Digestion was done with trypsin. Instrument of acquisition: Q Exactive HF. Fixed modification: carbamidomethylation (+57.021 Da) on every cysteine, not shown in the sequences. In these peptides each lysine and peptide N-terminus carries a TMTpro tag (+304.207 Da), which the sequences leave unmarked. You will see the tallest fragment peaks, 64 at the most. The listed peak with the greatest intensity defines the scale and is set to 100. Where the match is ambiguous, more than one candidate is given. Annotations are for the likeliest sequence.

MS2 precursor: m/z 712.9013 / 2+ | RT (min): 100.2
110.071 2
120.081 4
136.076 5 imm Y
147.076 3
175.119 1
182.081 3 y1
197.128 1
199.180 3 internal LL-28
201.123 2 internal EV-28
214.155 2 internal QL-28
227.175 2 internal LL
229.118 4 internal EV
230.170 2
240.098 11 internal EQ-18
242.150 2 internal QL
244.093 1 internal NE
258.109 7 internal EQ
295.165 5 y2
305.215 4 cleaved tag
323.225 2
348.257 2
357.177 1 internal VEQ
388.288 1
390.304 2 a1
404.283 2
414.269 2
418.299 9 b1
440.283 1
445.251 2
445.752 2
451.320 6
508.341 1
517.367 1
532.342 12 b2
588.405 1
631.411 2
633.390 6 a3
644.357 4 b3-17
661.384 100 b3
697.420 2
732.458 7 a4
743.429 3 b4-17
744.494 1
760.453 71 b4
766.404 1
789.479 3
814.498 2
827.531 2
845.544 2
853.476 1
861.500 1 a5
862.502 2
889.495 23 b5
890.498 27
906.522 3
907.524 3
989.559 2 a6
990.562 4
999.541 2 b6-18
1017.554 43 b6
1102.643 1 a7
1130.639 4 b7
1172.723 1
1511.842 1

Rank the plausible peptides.
LNEVEQLLY - 0.99

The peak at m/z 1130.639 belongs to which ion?
m/z 1130.639 is due to b7, that is, the first 7 residues (LNEVEQL), charge 1+.

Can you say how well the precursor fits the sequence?
Error -0.2 ppm vs. calculated m/z 712.9014.

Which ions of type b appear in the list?
b1, b2, b3, b4, b5, b6 and b7.

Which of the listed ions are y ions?
y1 and y2.